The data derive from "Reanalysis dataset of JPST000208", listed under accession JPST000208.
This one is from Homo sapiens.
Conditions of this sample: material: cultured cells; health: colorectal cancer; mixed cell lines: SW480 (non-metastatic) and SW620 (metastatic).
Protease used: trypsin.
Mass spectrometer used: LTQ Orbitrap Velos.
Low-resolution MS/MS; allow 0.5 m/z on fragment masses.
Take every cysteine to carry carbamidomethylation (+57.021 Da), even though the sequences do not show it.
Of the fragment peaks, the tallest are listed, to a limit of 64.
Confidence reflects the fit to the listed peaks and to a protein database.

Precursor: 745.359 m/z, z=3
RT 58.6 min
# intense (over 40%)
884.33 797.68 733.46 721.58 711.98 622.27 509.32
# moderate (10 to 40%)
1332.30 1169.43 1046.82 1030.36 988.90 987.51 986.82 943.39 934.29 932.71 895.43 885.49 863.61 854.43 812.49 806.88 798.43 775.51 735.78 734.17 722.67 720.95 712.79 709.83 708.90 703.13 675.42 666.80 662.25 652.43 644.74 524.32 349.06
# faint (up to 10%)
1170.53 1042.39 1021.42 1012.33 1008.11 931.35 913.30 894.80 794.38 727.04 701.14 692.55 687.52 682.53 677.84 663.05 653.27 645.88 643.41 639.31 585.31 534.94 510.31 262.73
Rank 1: EEETLDTIKQYYVLCSSR (confidence 0.99)
Modified residues: only the fixed ones; Formula: C96H152N24O35S; Calculated mass: 2233.0573 Da; Matched intensity: 48%; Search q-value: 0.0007
Peak annotations: y3+ 349.06; y4+ 509.32; y4+ M+1 510.31; y8++ 524.32; y5+ 622.27; y10-H2O++ 643.41; y10++ 652.43; b11-H2O++ 666.80; y11++ 708.90; y6+ 721.58; y6+ M+1 722.67; b13++ 806.88; b14-H2O++ 854.43; b14++ 863.61; y7+ 884.33; y7+ M+1 885.49; b8-H2O+ 913.30; b8+ 931.35; b15++ 943.39; b16++ 986.82; y16++ 988.90; b17-H2O++ 1021.42; b17++ or y8-NH3+ 1030.36; b9-NH3+ 1042.39